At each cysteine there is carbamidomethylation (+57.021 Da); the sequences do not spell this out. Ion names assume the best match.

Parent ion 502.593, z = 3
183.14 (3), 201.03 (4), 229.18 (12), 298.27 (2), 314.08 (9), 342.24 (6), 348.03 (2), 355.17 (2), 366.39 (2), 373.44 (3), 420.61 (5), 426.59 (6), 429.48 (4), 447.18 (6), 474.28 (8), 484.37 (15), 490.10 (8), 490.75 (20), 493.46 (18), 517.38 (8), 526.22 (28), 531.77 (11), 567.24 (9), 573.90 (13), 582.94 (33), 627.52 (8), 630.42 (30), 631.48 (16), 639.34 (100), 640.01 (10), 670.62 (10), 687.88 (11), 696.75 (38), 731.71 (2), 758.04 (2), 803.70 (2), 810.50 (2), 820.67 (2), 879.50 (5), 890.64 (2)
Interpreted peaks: 201.03 a2+, 229.18 b2+, 298.27 y2+, 314.08 y5++ or a3+, 342.24 b3+, 484.37 a5+, 517.38 y9-H2O++, 526.22 y9++, 573.90 y10-H2O++, 582.94 y10++, 627.52 y5+, 630.42 y11-H2O++, 639.34 y11++, 687.88 y12-H2O++, 696.75 y12++, 879.50 b8+
Rank 1: LDILGHDDPTMIR[Label:13C(6)15N(4)]
Assignment confidence: very high
PTMs: a heavy SILAC label on R13
Chemical formula: C58[13C]6H106N14[15N]4O21S
Monoisotopic mass: 1504.7583 Da
Explained intensity: 68%
Protein: DNA polymerase III PolC-type (polC, A6QGG4)
Precursor neutral mass: 1504.757 Da
Residues the ladder does not order: G5-D8, P9-M11, I12-R13

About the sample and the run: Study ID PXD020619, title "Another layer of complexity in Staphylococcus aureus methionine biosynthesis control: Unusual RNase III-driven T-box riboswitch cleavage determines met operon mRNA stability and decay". Sample from Staphylococcus aureus subsp. aureus str. Newman. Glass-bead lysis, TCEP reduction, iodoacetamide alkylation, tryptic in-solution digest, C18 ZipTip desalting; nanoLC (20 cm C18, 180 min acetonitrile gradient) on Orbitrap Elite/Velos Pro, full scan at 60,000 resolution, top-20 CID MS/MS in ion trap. The proteins underwent trypsin digestion. Fragment tolerance: 0.5 m/z.